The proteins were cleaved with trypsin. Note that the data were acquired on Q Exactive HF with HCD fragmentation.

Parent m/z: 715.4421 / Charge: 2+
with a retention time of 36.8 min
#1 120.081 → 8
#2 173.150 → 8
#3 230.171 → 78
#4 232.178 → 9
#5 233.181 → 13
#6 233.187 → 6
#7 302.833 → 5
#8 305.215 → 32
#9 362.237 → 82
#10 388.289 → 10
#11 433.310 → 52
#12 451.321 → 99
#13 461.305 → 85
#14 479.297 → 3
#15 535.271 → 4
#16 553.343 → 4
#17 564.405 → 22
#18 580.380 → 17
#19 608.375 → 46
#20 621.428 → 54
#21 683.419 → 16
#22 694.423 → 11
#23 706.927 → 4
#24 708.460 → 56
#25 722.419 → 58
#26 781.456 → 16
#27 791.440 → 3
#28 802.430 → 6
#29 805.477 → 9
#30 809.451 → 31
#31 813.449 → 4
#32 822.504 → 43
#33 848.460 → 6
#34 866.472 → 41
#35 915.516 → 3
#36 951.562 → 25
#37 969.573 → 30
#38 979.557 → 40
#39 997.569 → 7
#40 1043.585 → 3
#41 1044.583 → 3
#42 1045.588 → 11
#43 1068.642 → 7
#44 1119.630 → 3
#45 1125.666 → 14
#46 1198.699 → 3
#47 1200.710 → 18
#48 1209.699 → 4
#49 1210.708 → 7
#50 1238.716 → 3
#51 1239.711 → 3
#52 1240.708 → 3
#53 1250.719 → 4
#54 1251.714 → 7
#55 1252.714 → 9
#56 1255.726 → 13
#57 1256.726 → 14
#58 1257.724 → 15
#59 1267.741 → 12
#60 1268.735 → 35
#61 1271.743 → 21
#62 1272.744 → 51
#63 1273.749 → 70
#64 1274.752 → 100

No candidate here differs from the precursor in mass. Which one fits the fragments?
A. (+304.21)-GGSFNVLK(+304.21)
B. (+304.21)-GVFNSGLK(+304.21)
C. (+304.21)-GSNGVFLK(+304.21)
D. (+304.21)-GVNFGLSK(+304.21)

It is B, (+304.21)-GVFNSGLK(+304.21).

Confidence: 99%
Peak assignments: 120.081 -> F immonium, 305.215 -> whole tag, 362.237 -> b1, 433.310 -> a2, 451.321 -> y1, 461.305 -> b2, 564.405 -> y2, 580.380 -> a3, 608.375 -> b3, 621.428 -> y3, 694.423 -> a4, 706.927 -> parent-NH3^2, 708.460 -> y4, 722.419 -> b4, 781.456 -> a5, 791.440 -> b5-H2O, 805.477 -> y5-NH3, 809.451 -> b5, 822.504 -> y5, 848.460 -> b6-H2O, 866.472 -> b6, 951.562 -> y6-H2O, 969.573 -> y6, 979.557 -> b7, 1068.642 -> y7